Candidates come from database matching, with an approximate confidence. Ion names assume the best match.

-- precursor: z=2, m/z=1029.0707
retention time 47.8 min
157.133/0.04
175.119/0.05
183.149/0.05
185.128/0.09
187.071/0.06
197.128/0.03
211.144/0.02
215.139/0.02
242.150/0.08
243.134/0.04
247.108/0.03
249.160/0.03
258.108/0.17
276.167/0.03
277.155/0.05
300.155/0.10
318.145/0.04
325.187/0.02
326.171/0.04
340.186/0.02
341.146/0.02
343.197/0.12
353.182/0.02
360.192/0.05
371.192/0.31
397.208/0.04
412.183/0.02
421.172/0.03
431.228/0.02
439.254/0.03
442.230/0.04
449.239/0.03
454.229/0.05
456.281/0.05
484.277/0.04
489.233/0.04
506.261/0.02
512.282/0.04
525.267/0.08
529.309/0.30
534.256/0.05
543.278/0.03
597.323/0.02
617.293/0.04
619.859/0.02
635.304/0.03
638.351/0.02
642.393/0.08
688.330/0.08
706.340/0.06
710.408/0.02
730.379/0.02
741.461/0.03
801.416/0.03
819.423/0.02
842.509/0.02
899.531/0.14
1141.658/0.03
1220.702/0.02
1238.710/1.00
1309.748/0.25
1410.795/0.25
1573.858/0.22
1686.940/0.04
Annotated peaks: 157.133 [a2], 175.119 [y1], 183.149 [int PI-CO], 185.128 [b2], 187.071 [int GE], 211.144 [int PI], 215.139 [int EI-CO], 242.150 [b3], 243.134 [int EI], 249.160 [int IY-CO], 258.108 [int AGE], 276.167 [y2], 277.155 [int IY], 300.155 [int GEI], 340.186 [int PIE], 343.197 [a4], 353.182 [b4-H2O], 371.192 [b4], 397.208 [int PIEG], 449.239 [int IYTA], 456.281 [a5], 484.277 [b5], 512.282 [y5-NH3], 529.309 [y5], 597.323 [int PIEGTV], 619.859 [y12++], 642.393 [y6], 730.379 [b7-H2O], 741.461 [y7], 801.416 [b8-H2O], 819.423 [b8], 842.509 [y8], 899.531 [y9], 1141.658 [y11], 1220.702 [y12-H2O], 1238.710 [y12], 1309.748 [y13], 1410.795 [y14], 1573.858 [y15], 1686.940 [y16]
Likeliest peptide: IAGEIYTAPIEGTVLPGVTR
Probability: 99%
Mods: none | Elemental formula: C93H153N23O29 | Calculated monoisotopic mass: 2056.1205 Da | Error: +3.1 ppm | Matched intensity: 81% | Backbone bonds with an ion: 15 of 19 | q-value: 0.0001 | Precursor neutral mass: 2056.127 Da

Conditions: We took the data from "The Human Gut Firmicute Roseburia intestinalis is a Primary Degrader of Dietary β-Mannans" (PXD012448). Source organism: Roseburia intestinalis L1-82. Sample details: strain: L1-82; genome: PRJNA30005; medium: YCFA with 0.5% glucose; time: mid-exponential phase. The digestion used trypsin. Mass spectrometer: Q Exactive. Fragmentation method: HCD.